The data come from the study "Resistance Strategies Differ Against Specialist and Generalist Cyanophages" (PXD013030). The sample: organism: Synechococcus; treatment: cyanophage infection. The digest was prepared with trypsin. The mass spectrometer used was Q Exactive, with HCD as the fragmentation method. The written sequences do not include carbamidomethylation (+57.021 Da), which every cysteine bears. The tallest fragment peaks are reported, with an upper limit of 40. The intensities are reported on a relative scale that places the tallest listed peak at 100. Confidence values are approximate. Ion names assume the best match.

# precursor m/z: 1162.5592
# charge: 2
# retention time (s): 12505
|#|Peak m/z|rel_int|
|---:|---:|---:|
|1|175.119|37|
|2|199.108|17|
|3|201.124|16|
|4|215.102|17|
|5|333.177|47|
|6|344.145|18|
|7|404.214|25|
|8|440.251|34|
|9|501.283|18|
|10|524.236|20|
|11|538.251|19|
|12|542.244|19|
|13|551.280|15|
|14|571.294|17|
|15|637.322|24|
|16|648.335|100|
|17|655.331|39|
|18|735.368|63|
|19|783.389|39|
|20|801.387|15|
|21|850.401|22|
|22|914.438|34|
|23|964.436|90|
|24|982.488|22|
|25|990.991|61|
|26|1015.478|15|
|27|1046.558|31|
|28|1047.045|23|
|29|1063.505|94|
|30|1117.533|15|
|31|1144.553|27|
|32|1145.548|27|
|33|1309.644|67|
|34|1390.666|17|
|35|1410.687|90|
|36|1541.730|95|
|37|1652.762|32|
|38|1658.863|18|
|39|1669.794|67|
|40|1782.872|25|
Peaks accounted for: 333.177: y3 +GKE; 404.214: y4 +A; 551.280: y5 +F; 648.335: y6 +P; 735.368: y7 +S; 850.401: y8 +D; 964.436: y9 +N; 1063.505: y10 +V; 1309.644: y12 +FV; 1410.687: y13 +T; 1541.730: y14 +M; 1669.794: y15 +Q; 1782.872: y16 +L; 990.991: y18^2 +PT; 215.102: b2 +VD; 344.145: b3 +E; 542.244: b5 +PT; 655.331: b6 +L; 783.389: b7 +Q; 914.438: b8 +M; 1015.478: b9 +T; 1145.548: y11-17; 1652.762: y15-17; 524.236: b5-18; 637.322: b6-18; 199.108: internal PT; 440.251: internal PTLQ; 501.283: internal PFAGK; 571.294: internal PTLQM
Best hit: VDEPTLQMTFVVNDSPFAGKE - 99%
Molecular formula: C103H158N24O35S; Error: -0.2 ppm; Bond coverage: 15 of 20; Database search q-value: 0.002; Precursor neutral mass: 2323.104 Da